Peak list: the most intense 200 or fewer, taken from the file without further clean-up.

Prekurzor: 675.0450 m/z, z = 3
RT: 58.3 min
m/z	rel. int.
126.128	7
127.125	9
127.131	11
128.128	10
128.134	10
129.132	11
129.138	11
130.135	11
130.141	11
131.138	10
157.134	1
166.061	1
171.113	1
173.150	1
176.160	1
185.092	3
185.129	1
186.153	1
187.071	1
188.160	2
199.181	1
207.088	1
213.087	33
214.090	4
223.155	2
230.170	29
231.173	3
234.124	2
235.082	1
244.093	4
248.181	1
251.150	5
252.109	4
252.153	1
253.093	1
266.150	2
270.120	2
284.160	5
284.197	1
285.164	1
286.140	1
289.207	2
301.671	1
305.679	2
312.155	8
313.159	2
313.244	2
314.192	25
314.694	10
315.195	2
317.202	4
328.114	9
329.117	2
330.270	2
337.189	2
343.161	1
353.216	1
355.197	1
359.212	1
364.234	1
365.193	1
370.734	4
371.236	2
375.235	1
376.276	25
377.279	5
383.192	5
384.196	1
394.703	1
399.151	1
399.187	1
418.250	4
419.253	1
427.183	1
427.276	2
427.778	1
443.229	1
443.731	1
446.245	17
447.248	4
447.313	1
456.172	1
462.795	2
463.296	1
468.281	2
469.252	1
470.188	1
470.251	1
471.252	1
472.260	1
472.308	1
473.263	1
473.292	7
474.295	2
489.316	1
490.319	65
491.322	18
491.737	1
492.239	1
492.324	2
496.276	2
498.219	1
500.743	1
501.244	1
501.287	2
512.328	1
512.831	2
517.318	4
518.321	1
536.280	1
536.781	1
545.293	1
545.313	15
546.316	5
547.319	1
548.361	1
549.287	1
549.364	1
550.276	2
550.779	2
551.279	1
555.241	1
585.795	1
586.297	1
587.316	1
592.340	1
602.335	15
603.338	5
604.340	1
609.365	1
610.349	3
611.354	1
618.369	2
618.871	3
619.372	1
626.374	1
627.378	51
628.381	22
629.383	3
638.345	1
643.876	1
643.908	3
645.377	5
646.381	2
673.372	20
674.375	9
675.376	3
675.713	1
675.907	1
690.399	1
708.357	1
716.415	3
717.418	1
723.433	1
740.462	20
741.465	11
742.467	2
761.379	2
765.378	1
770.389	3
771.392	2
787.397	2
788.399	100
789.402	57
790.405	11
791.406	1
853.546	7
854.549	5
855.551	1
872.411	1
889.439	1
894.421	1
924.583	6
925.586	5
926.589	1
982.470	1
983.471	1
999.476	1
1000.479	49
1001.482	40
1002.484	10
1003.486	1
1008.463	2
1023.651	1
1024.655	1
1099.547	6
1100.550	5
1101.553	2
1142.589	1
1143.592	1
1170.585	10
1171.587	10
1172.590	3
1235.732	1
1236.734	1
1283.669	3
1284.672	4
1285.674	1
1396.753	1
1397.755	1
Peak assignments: 126.128 tag reporter | 127.125 tag reporter | 127.131 tag reporter | 128.128 tag reporter | 128.134 tag reporter | 129.132 tag reporter | 129.138 tag reporter | 130.135 tag reporter | 130.141 tag reporter | 131.138 tag reporter | 157.134 int(AL-CO) | 171.113 int(VA) | 185.092 int(DP-CO) | 185.129 int(AL) | 187.071 int(AD) | 213.087 int(DP) | 214.090 int(DP) isotope | 223.155 int(LH-CO) | 230.170 cleaved tag | 231.173 cleaved tag isotope | 244.093 int(GAD) | 251.150 int(LH) | 252.109 int(HN) | 252.153 int(LH) isotope | 284.197 int(VAL) | 286.140 int(EVG) | 289.207 a1 | 305.679 y3-NH3++ | 312.155 int(PDV) | 313.159 int(PDV) isotope | 314.192 y3++ | 314.694 y3++ isotope | 315.195 y3++ 2nd isotope | 317.202 b1 | 328.114 int(DPD) | 329.117 int(DPD) isotope | 343.161 int(VGAD) | 364.234 int(LLH) | 365.193 int(LHN) | 370.734 y4++ | 371.236 y4++ isotope | 376.276 y1 | 377.279 y1 isotope | 383.192 int(PDVA) | 384.196 int(PDVA) isotope | 399.151 int(ADPD) | 418.250 a2 | 419.253 a2 isotope | 427.183 int(DPDV) | 427.276 y5++ | 427.778 y5++ isotope | 446.245 b2 | 447.248 b2 isotope | 462.795 y6++ | 463.296 y6++ isotope | 472.308 y2-H2O | 473.292 y2-NH3 | 474.295 y2-NH3 isotope | 490.319 y2 | 491.322 y2 isotope | 492.324 y2 2nd isotope | 496.276 int(PDVAL) | 512.328 y7++ | 512.831 y7++ isotope | 517.318 a3 | 518.321 a3 isotope | 545.313 b3 | 546.316 b3 isotope | 547.319 b3 2nd isotope | 602.335 b4 | 603.338 b4 isotope | 604.340 b4 2nd isotope | 609.365 y9-H2O++ | 610.349 y3-NH3 | 611.354 y3-NH3 isotope | 618.369 y9++ | 618.871 y9++ isotope | 619.372 y9++ 2nd isotope | 627.378 y3 | 628.381 y3 isotope | 629.383 y3 2nd isotope | 645.377 a5 | 646.381 a5 isotope | 673.372 b5 | 674.375 b5 isotope | 675.376 b5 2nd isotope | 723.433 y4-NH3 | 740.462 y4 | 741.465 y4 isotope | 742.467 y4 2nd isotope | 770.389 b6-H2O | 771.392 b6-H2O isotope | 788.399 b6 | 789.402 b6 isotope | 790.405 b6 2nd isotope | 791.406 b6 3rd isotope | 853.546 y5 | 854.549 y5 isotope | 855.551 y5 2nd isotope | 924.583 y6 | 925.586 y6 isotope | 926.589 y6 2nd isotope | 982.470 b8-H2O | 983.471 b8-H2O isotope | 1000.479 b8 | 1001.482 b8 isotope | 1002.484 b8 2nd isotope | 1003.486 b8 3rd isotope | 1023.651 y7 | 1024.655 y7 isotope | 1099.547 b9 | 1100.550 b9 isotope | 1101.553 b9 2nd isotope | 1142.589 a10 | 1143.592 a10 isotope | 1170.585 b10 | 1171.587 b10 isotope | 1172.590 b10 2nd isotope | 1235.732 y9 | 1236.734 y9 isotope | 1283.669 b11 | 1284.672 b11 isotope | 1285.674 b11 2nd isotope | 1396.753 b12 | 1397.755 b12 isotope
Assignment: [TMT6plex]-SEVGADPDVALLHNK[TMT6plex] [99%]
PTMs: a TMT 6/10/11-plex tag on the N-terminus and a TMT 6/10/11-plex tag on K15 | Chemical formula: C83[13C]8H149N21[15N]2O28 | Share of listed intensity explained: 91% | Backbone bonds with an ion: 13 of 14 | Species: Drosophila melanogaster | Neutral mass: 2022.113 Da | Order not shown by the fragments: P7-D8

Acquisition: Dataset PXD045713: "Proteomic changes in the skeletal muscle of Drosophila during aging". The sample derives from Drosophila melanogaster. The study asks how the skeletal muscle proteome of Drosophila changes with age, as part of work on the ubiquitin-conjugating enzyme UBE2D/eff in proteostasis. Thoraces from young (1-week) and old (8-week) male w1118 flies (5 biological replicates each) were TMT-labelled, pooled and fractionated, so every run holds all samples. Recorded for this sample: run type: fraction series; strain: w1118; material: thorax (skeletal muscle), male; mixed conditions: age 1 week and 8 weeks; fraction: 8. Proteolytic enzyme: trypsin. Note that the data were acquired on Orbitrap Fusion with HCD fragmentation.